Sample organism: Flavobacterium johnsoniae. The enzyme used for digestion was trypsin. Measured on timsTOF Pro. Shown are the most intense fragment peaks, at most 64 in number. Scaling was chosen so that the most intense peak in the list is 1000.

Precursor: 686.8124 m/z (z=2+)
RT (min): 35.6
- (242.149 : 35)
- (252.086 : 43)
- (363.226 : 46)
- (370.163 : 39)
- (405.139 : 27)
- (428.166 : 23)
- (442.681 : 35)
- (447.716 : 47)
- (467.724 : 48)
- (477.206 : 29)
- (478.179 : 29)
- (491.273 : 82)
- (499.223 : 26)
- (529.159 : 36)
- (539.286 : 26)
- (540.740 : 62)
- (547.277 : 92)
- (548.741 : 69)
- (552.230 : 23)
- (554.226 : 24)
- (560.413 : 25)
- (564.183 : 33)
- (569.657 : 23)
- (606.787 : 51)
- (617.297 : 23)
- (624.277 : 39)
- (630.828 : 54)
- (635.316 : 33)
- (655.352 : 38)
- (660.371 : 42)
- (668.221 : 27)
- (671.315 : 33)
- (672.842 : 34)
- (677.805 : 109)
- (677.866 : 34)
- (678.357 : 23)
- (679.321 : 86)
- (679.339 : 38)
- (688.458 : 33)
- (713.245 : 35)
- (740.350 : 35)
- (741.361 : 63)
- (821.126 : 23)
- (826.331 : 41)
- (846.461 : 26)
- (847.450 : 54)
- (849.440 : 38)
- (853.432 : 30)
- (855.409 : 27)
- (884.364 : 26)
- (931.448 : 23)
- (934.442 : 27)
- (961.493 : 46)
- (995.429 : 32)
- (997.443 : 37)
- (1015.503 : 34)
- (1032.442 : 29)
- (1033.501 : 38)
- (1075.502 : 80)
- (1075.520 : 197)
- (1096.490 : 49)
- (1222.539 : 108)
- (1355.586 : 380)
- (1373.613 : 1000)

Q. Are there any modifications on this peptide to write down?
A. Yes, record carbamidomethylation on C1.

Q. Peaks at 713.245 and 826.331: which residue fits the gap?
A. That is a gap of 113.086, so it matches leucine or isoleucine (L/I) (residue mass 113.084).

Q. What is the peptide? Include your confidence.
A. C(+57.02)HNDWLGESVR
Reliability: fairly confident

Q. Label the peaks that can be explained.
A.
547.277	y5
606.787	y10^2+
660.371	y6
677.805	precursor-H2O^2+
713.245	b5
826.331	b6
846.461	y7
961.493	y8
1075.520	y9

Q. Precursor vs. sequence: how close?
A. The error is +8.2 ppm, given a calculated m/z of 686.8068.

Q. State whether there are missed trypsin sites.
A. Zero missed sites.

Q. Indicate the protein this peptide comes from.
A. Peptidoglycan hydrolase (SAMN05444388_11381, A0A1M5UBY8), residues 127 to 137.